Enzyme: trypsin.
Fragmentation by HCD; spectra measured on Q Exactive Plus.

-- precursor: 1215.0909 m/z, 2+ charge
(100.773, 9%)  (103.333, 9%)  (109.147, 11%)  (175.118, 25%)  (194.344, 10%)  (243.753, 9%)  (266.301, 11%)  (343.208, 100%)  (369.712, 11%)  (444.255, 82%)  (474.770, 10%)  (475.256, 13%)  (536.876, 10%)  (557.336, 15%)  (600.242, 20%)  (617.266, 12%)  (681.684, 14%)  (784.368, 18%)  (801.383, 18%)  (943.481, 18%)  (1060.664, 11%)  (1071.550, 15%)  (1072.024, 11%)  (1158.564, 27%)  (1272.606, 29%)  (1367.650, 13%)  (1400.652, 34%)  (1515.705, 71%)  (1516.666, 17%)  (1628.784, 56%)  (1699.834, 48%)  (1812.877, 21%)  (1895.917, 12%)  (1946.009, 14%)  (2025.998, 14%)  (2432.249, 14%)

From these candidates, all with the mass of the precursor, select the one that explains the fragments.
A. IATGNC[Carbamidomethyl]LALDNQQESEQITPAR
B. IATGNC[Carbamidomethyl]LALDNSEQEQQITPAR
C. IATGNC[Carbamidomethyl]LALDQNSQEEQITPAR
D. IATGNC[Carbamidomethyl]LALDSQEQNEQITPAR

Candidate C, IATGNC[Carbamidomethyl]LALDQNSQEEQITPAR. Series b and y, matched ions: 12 for A, 12 for B, 15 for C and 12 for D.

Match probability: 0.99
Peak identities:
* 175.12 = y1
* 343.21 = y3
* 444.26 = y4
* 557.34 = y5
* 600.24 = b6-NH3
* 617.27 = b6
* 784.37 = b8-NH3
* 801.38 = b8
* 943.48 = y8
* 1071.55 = y9
* 1158.56 = y10
* 1272.61 = y11
* 1400.65 = y12
* 1515.71 = y13
* 1628.78 = y14
* 1699.83 = y15
* 1812.88 = y16